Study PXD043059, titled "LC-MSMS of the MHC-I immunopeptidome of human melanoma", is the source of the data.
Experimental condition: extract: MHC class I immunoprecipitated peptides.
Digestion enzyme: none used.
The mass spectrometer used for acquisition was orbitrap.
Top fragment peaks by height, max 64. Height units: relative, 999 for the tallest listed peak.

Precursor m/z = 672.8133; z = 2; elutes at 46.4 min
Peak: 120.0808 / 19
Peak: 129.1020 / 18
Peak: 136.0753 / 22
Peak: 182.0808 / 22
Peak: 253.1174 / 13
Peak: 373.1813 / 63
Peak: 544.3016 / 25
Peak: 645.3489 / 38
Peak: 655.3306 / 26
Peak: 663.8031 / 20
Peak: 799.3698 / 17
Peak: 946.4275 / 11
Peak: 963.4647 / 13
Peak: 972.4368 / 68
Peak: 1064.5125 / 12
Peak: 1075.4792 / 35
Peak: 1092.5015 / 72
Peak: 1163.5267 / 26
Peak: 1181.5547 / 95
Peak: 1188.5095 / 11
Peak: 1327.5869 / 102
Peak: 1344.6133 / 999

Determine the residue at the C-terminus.
Y, tyrosine.

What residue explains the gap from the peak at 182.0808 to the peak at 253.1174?
They sit 71.0366 apart, and that matches alanine (A) (residue mass 71.0371).

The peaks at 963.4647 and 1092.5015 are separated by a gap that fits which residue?
Gap of 129.0368 observed, consistent with residue mass 129.0426 for glutamate (E).

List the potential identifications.
RTDSREAFEAY (prob. 0.99)

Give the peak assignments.
parent (1344.6133), b9 (1092.5015), y8 (972.4368), b3 (373.1813), b9-NH3 (1075.4792), imm(Y) (136.0753), y1 (182.0808), parent-H2O²⁺ (663.8031), imm(F) (120.0808), b7-NH3 (799.3698), y2 (253.1174), b8 (963.4647), a9 (1064.5125), b8-NH3 (946.4275), y10 (1188.5095)

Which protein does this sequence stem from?
Plexin-B2 (PLXNB2, O15031), residues 190 to 200.

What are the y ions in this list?
y1, y2, y8 and y10.

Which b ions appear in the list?
b3, b8 and b9.